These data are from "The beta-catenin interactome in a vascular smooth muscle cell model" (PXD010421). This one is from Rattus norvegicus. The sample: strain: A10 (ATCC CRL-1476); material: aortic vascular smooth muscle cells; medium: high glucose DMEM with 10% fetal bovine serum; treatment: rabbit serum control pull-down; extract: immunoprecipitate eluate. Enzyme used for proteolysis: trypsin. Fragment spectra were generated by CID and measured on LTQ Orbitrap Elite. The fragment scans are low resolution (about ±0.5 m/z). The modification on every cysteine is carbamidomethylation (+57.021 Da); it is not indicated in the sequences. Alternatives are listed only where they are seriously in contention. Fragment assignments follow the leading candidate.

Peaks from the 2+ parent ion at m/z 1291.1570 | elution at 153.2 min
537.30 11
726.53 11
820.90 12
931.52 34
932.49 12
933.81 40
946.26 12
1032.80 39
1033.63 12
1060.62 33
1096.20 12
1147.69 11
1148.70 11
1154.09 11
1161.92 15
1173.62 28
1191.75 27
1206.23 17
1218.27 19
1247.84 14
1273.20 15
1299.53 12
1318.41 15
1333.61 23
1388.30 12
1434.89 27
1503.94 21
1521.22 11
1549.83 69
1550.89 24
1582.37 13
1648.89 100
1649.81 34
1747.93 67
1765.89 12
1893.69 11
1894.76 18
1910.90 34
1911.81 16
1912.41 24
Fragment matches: 931.52 (y8), 1060.62 (y9), 1173.62 (y10), 1333.61 (y11), 1434.89 (y12), 1549.83 (y13), 1648.89 (y14), 1747.93 (y15), 1910.90 (y16), 1247.84 (y21++), 933.81 (b8), 1032.80 (b9), 1147.69 (b10), 1894.76 (b16), 1503.94 (b13-H2O), 932.49 (y8 13C), 1033.63 (b9 13C), 1550.89 (y13 13C), 1649.81 (y14 13C), 1911.81 (y16 13C)
Sequence: SPLIFLYVVDTCLEEDDLQALK
ID confidence: 0.99
Chemical formula: C117H185N25O38S
Calculated monoisotopic mass: 2580.3033 Da
Mass error: -1.5 ppm
Cleavages seen: 11 of 21
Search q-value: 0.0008
Observed mass: 2580.299 Da
Order not shown by the fragments: P2-L6, E15-D16, D17-K22